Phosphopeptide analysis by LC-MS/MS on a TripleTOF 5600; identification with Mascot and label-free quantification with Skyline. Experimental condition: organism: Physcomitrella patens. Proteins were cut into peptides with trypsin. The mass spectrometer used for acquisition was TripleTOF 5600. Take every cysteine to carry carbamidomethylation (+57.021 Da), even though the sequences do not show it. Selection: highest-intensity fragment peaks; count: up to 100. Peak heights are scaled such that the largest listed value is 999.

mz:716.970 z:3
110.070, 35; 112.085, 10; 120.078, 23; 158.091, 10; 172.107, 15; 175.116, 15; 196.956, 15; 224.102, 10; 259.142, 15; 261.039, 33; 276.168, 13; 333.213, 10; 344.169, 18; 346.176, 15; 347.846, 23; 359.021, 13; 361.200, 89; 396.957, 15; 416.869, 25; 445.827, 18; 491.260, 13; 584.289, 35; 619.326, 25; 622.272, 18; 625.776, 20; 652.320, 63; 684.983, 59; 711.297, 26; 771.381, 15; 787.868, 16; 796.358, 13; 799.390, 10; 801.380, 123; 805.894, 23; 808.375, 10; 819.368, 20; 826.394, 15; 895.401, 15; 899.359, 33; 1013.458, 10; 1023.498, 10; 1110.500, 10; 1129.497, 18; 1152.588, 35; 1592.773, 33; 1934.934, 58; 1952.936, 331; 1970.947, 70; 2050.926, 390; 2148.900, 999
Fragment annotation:
y1+ 175.116
y2+ 276.168
y4+ 491.260
y8+ 899.359
y11++ 622.272
b3+ 361.200
b11++ 625.776
y1-NH3+ 158.091
y2-NH3+ 259.142
y3-NH3+ 346.176
y8-H3PO4+ 801.380
b3-NH3+ 344.169
b6-H3PO4+ 584.289
b8-H3PO4+ 808.375
b9-H3PO4+ 895.401
b11-H3PO4+ 1152.588
precursor-NH3+++ 711.297
precursor+ 2148.900
imm(H) 110.070
imm(F) 120.078
Possible sequences:
#1 FGRPGS(+79.97)SHSTRPGSS(+79.97)QSTR - 15%
#2 FGRPGS(+79.97)SHSTRPGS(+79.97)SQSTR - 15%
#3 FGRPGSSHS(+79.97)TRPGSS(+79.97)QSTR - 15%
#4 FGRPGSSHS(+79.97)TRPGS(+79.97)SQSTR - 10%
#5 something unlisted - 45%